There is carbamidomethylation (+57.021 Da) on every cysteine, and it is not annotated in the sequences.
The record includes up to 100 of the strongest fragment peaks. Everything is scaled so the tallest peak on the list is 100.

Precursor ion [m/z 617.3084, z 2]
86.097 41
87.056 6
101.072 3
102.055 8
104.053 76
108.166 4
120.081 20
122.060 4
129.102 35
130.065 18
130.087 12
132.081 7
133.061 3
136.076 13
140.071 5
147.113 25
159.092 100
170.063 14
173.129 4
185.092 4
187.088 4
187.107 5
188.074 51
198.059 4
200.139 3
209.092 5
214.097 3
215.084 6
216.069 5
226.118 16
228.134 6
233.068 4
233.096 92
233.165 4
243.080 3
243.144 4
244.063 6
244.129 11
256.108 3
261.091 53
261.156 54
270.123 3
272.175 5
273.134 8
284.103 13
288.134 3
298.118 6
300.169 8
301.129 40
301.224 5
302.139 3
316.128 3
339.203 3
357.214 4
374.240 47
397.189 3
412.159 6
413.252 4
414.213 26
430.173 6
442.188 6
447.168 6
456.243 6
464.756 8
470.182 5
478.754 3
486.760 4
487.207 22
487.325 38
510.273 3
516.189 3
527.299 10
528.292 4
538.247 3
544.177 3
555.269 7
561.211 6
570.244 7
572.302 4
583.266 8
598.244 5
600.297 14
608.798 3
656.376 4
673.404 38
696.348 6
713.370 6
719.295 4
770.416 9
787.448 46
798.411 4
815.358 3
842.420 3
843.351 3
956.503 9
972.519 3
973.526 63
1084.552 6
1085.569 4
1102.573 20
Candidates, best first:
1. MEWNWLLNK - firm, 99%
Modifications: none | Chemical formula: C58H84N14O14S | Error: +0.8 ppm | Matched intensity: 74% | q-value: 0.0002 | Source protein: Putative membrane protein (PBR_0437, D8DUF7) | Residues: 330-338 | Measured neutral mass: 1232.602 Da | Order not fixed by the main ion series: none
Identified fragments: [(86.10, "immonium L/I"), (87.06, "immonium N"), (102.06, "immonium E"), (104.05, "immonium M"), (129.10, "y1-H2O"), (130.09, "y1-NH3"), (147.11, "y1"), (159.09, "immonium W"), (200.14, "internal-LN-CO"), (228.13, "internal-LN"), (233.10, "a2"), (243.08, "b2-H2O"), (243.14, "y2-H2O"), (244.13, "y2-NH3"), (261.09, "b2"), (261.16, "y2"), (272.18, "internal-WL-CO"), (273.13, "internal-WN-CO"), (288.13, "internal-EW-CO"), (298.12, "internal-EW-H2O"), (300.17, "internal-WL"), (301.13, "internal-WN"), (316.13, "internal-EW"), (357.21, "y3-NH3"), (374.24, "y3"), (412.16, "internal-EWN-H2O"), (414.21, "internal-NWL"), (430.17, "internal-EWN"), (447.17, "b3"), (478.75, "y7-NH3++"), (487.21, "internal-WNW"), (487.33, "y4"), (527.30, "internal-NWLL"), (561.21, "b4"), (600.30, "internal-WNWL"), (608.80, "precursor-NH3++"), (656.38, "y5-NH3"), (673.40, "y5"), (770.42, "y6-NH3"), (787.45, "y6"), (843.35, "b6-NH3"), (956.50, "y7-NH3"), (973.53, "y7"), (1084.55, "y8-H2O"), (1102.57, "y8")]

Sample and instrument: In terms of species, the sample is from Segatella baroniae B14. Digest: trypsin. Note that the data were acquired on Q Exactive HF with HCD fragmentation.